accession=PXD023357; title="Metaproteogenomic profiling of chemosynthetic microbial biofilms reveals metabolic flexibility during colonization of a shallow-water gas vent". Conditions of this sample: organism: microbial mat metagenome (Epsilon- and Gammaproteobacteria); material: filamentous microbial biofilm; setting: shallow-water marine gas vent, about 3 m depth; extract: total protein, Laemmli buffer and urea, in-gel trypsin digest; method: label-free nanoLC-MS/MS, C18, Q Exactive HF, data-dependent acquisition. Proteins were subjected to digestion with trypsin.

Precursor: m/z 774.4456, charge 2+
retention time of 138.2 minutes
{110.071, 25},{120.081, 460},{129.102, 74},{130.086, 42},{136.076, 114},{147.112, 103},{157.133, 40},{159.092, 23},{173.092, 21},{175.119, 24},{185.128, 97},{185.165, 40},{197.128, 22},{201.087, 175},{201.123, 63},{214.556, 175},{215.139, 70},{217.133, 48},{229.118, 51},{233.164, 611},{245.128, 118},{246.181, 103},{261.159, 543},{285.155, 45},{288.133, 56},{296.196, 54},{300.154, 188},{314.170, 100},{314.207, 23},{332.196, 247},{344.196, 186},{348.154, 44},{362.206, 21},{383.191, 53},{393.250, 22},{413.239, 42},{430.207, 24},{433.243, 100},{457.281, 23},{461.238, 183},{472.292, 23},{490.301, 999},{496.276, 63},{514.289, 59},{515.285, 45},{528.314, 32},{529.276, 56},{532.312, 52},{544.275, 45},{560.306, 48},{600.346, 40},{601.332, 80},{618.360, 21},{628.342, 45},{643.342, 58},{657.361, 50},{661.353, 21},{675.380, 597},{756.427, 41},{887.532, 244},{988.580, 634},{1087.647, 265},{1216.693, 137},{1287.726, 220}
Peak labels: 120.08 = imm F; 129.10 = y1-H2O; 130.09 = y1-NH3; 147.11 = y1; 197.13 = internal IT-H2O; 215.14 = internal IT; 217.13 = internal PF-CO; 233.16 = a2; 245.13 = internal PF; 246.18 = y2; 261.16 = b2; 285.16 = internal VGQ; 296.20 = internal TLV-H2O; 300.15 = internal LGE; 314.21 = internal TLV; 344.20 = internal PFV; 393.25 = y3; 413.24 = internal LGEI; 430.21 = internal GQPF; 472.29 = y4-H2O; 490.30 = y4; 532.31 = a5; 560.31 = b5; 601.33 = y5-NH3; 618.36 = y5; 643.34 = b6-H2O; 661.35 = b6; 675.38 = y6; 756.43 = b7-H2O; 887.53 = y8; 988.58 = y9; 1287.73 = y12
Possible peptides:
1. FLGEITLVGQPFVK [firm, 99%]
Mods: none; Mass error: +0.5 ppm; Cleavages seen: 9 of 13; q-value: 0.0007; Measured neutral mass: 1546.877 Da